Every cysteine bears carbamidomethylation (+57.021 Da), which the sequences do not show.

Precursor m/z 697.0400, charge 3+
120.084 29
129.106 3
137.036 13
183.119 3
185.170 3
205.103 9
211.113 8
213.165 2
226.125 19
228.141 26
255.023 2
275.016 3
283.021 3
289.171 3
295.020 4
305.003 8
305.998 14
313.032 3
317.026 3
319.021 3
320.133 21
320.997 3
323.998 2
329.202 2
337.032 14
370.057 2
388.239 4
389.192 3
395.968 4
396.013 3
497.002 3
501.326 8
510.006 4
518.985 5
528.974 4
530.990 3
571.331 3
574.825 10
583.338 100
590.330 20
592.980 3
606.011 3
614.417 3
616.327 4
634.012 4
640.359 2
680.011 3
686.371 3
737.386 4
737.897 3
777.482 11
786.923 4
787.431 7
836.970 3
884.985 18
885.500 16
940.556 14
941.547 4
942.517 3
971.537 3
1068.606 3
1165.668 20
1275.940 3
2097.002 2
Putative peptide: [Acetyl]-EPLTVDLNPQYYLLVNR
Certainty: tentative, 60%
Other contenders: LLRMQFEQREIDAALQK (doubtful, 10%); anything else (doubtful, 30%)
Annotation (top candidate): none made

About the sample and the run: Derived from Homo sapiens. These are HCD spectra.